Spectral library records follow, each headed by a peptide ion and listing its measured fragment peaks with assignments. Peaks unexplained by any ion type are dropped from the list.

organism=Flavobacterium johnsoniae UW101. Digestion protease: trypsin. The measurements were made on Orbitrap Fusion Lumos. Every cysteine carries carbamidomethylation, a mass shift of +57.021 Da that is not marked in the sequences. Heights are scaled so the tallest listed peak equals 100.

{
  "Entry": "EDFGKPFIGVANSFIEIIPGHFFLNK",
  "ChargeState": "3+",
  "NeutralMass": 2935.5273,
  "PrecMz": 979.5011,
  "ions": [[959.5047, 100, "y8"], [699.3595, 37, "int PGHFFL"], [586.2738, 36, "int PGHFF"], [292.1393, 25, "int PGH"], [521.3067, 24, "y4"], [942.4785, 23, "y8-NH3"], [439.2062, 21, "int PGHF"], [245.1276, 16, "int PF"], [1090.5480, 16, "b10"], [1072.5742, 15, "y9"], [668.3745, 14, "y5"], [672.8285, 14, "b13-H2O++"], [243.1324, 13, "int IE"], [186.1226, 13, "int GK"], [1427.7797, 12, "y12"], [514.2989, 11, "int PFIGV"], [261.1566, 11, "y2"], [245.0759, 11, "b2"], [805.4280, 10, "y6"], [862.4573, 10, "y7"], [374.2380, 10, "y3"], [215.1368, 10, "int IE-CO"], [1314.7037, 9, "y11"], [1344.6512, 9, "b13-H2O"], [916.4484, 9, "b8-H2O"], [585.3363, 9, "int PFIGVA"], [486.3040, 8, "int KPFI"], [1161.5897, 8, "b11"], [358.2098, 8, "int PFI"], [1362.6635, 8, "b13"], [991.4755, 7, "b9"], [973.4720, 7, "b9-H2O"], [235.1065, 7, "int SF"], [333.1904, 7, "int FGK"], [217.1323, 7, "int PF-CO"], [681.8363, 7, "b13++"], [211.1433, 6, "int IP"]]
}
P(correct): 90%

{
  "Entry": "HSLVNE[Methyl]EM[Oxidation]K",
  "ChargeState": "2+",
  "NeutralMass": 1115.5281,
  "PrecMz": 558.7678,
  "ions": [[110.0704, 100, "imm. H"], [225.0970, 49, "b2"], [915.4716, 37, "y8-CH4SO"], [526.7695, 33, "parent-CH4SO++"], [129.1013, 29, "y1-H2O"], [828.4400, 22, "y7-CH4SO"], [979.4696, 21, "y8"], [294.1469, 21, "y2"], [147.1118, 20, "y1"], [230.1487, 17, "y2-CH4SO"], [823.3889, 17, "b7"], [694.3476, 15, "b6"], [551.2906, 15, "b5"], [549.7632, 14, "parent-H2O++"], [892.4373, 14, "y7"], [437.2484, 12, "b4"], [715.3575, 11, "y6-CH4SO"], [616.2905, 11, "y5-CH4SO"], [130.0853, 11, "y1-NH3"], [338.1807, 10, "b3"], [680.2877, 9, "y5"], [805.3780, 9, "b7-H2O"], [197.1023, 8, "a2"], [779.3552, 6, "y6"], [676.3362, 5, "b6-H2O"], [795.3923, 5, "a7"], [405.1786, 5, "y3-H2O"], [207.0864, 5, "b2-H2O"], [533.2831, 4, "b5-H2O"], [906.4263, 4, "b8-CH4SO"], [258.1070, 4, "int NE[Methyl]"], [502.2468, 4, "y4-CH4SO"], [666.3529, 4, "a6"], [276.1361, 4, "y2-H2O"], [423.1883, 4, "y3"], [566.2455, 3, "y4"]]
}
P(correct): 90%

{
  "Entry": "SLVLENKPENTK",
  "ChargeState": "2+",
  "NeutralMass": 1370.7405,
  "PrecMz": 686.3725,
  "ions": [[588.2950, 100, "y5"], [173.1274, 91, "a2"], [201.1222, 88, "b2"], [830.4293, 68, "y7"], [129.1012, 68, "y1-H2O"], [300.1902, 61, "b3"], [1072.5573, 54, "y9"], [959.4744, 45, "y8"], [147.1116, 38, "y1"], [716.3915, 27, "y6"], [130.0852, 26, "y1-NH3"], [1171.6167, 23, "y10"], [362.1998, 22, "y3"], [243.1439, 16, "int NK"], [536.7833, 14, "y9++"], [341.1427, 10, "int PEN"]]
}
P(correct): 99%

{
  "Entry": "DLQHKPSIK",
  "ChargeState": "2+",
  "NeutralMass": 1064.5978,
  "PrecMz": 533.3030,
  "ions": [[201.1222, 100, "a2"], [444.2797, 92, "y4"], [709.4317, 73, "y6"], [110.0703, 69, "imm. H"], [129.1012, 50, "y1-H2O"], [147.1117, 49, "y1"], [572.3726, 46, "y5"], [622.3274, 39, "b5"], [410.2431, 31, "y7-H2O++"], [524.7959, 30, "parent-NH3++"], [410.7369, 29, "y7-NH3++"], [266.1599, 29, "int HK"], [475.7910, 28, "y8++"], [130.0852, 24, "y1-NH3"], [229.1169, 22, "b2"], [426.2701, 18, "y4-H2O"], [837.4884, 17, "y7"], [524.2993, 16, "parent-H2O++"], [260.1953, 15, "y2"], [820.4656, 15, "y7-NH3"], [494.2328, 14, "b4"], [298.1757, 13, "int PSI"], [919.4997, 13, "b8"], [466.2389, 12, "a4"], [819.4802, 12, "y7-H2O"], [554.3612, 11, "y5-H2O"], [280.1643, 11, "int PSI-H2O"], [355.2204, 8, "y6++"], [357.1757, 7, "b3"]]
}
P(correct): 99%

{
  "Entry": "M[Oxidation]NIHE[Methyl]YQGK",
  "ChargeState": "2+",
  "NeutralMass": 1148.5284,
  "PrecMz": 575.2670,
  "ions": [[775.3683, 100, "y6"], [204.1330, 51, "y2"], [638.3107, 50, "y5"], [543.2693, 48, "parent-CH4SO++"], [262.0841, 47, "b2"], [495.2534, 41, "y4"], [375.1677, 37, "b3"], [129.1013, 29, "y1-H2O"], [888.4513, 24, "y7"], [512.2260, 23, "b4"], [198.0861, 23, "b2-CH4SO"], [655.2831, 22, "b5"], [388.1882, 20, "y6++"], [147.1117, 19, "y1"], [110.0703, 18, "imm. H"], [315.1648, 18, "y3-NH3"], [818.3452, 17, "b6"], [332.1913, 15, "y3"], [281.1230, 14, "int HE[Methyl]"], [591.2850, 14, "b5-CH4SO"], [572.2432, 13, "int HE[Methyl]YQ"], [130.0853, 12, "y1-NH3"], [444.7299, 11, "y7++"], [311.1701, 11, "b3-CH4SO"], [946.4019, 11, "b7"], [186.1226, 11, "y2-H2O"], [484.2297, 10, "a4"], [448.2278, 10, "b4-CH4SO"], [754.3470, 10, "b6-CH4SO"], [566.7568, 9, "parent-NH3++"], [136.0746, 9, "imm. Y"], [758.3478, 9, "y6-NH3"], [882.4041, 8, "b7-CH4SO"], [444.1857, 8, "int HE[Methyl]Y"], [314.1808, 8, "y3-H2O"], [347.1733, 8, "a3"], [627.2881, 7, "a5"], [245.0578, 7, "b2-NH3"], [620.3003, 7, "y5-H2O"], [1002.4940, 7, "y8"], [426.1750, 7, "int HE[Methyl]Y-H2O"], [757.3576, 7, "y6-H2O"], [501.7514, 7, "y8++"], [790.3501, 6, "a6"], [251.1488, 5, "int IH"], [566.2612, 5, "parent-H2O++"], [394.2064, 5, "int IHE[Methyl]"], [493.2354, 5, "y8-NH3++"]]
}
P(correct): 90%